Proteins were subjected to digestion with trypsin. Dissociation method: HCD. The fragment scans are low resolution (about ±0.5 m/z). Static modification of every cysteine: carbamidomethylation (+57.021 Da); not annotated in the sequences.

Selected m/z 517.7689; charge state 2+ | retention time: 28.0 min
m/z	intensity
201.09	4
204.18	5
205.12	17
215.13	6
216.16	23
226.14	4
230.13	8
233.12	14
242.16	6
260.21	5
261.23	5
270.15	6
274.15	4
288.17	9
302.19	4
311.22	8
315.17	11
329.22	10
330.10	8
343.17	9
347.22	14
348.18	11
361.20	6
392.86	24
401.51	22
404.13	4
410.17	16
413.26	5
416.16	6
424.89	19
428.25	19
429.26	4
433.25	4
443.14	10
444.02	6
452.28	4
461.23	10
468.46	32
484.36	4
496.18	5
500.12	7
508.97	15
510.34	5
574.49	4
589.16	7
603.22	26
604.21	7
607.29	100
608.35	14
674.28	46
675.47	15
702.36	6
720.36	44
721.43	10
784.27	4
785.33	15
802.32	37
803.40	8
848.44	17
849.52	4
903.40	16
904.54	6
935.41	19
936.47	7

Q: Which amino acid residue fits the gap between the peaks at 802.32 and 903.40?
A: Between the peaks lies a gap of 101.08, matching threonine (T), for which the residue mass is 101.05.

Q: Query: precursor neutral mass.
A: 1033.523 Da, which is the difference m/z − 1.00728 multiplied by 2.

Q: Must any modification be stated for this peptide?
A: Negative.

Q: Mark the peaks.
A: y2 +IR at 288.17, y5 +SDI at 603.22, y5(2+) at 302.19, y6 +A at 674.28, y7 +Q at 802.32, y8 +T at 903.40, y8(2+) at 452.28, b2 +MT at 233.12, b3 +Q at 361.20, y2-18 at 270.15, y7-18 at 784.27, y7-17 at 785.33, b2-18 at 215.13, b3-18 at 343.17, a2 at 205.12, a4 at 404.13, p-18(2+) at 508.97, y5 M+1 at 604.21, y6 M+1 at 675.47, y7 M+1 at 803.40, y8 M+1 at 904.54

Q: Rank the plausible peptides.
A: MTQASDIIR
Reliability: 0.99

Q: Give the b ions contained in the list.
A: b2 and b3.

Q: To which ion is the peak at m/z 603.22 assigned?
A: m/z 603.22 is assigned as y5, that is, the last 5 residues (SDIIR), charge 1+.

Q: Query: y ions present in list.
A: y2, y5, y6, y7 and y8.

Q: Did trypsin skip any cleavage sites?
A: Zero missed sites.